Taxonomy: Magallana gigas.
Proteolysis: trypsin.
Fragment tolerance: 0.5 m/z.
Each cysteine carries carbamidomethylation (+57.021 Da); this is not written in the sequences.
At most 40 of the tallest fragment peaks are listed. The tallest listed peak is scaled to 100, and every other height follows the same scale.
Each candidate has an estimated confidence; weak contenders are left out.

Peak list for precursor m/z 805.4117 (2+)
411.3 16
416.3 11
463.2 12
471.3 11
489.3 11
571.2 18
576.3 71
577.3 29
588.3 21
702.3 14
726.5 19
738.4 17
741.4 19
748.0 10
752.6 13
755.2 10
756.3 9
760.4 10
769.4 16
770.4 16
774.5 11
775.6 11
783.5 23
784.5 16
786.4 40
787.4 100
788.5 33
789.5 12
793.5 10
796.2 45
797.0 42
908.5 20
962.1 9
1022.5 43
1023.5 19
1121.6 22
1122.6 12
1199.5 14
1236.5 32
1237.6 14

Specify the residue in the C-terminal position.
Lysine, K.

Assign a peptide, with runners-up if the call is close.
TGSKDVNVANNVYTK
Probability correct: 99%

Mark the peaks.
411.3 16 y(3)+
416.3 11 ?
463.2 12 ?
471.3 11 ?
489.3 11 b(5)+
571.2 18 b(6)-NH3+
576.3 71 ?
577.3 29 ?
588.3 21 b(6)+
702.3 14 b(7)+
726.5 19 y(13)++
738.4 17 y(6)+
741.4 19 ?
748.0 10 ?
752.6 13 ?
755.2 10 ?
756.3 9 ?
760.4 10 ?
769.4 16 ?
770.4 16 ?
774.5 11 ?
775.6 11 ?
783.5 23 ?
784.5 16 ?
786.4 40 ?
787.4 100 ?
788.5 33 ?
789.5 12 ?
793.5 10 ?
796.2 45 parent-H2O++
797.0 42 ?
908.5 20 y(8)+
962.1 9 ?
1022.5 43 y(9)+
1023.5 19 y(9)+ iso1
1121.6 22 y(10)+
1122.6 12 y(10)+ iso1
1199.5 14 b(12)+
1236.5 32 y(11)+
1237.6 14 y(11)+ iso1

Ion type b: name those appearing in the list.
b5, b6, b7 and b12.

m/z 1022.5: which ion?
It is y(9)+ at m/z 1022.5: the last 9 residues (NVANNVYTK), charge 1+.

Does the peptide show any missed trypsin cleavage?
Yes, 1: after K4.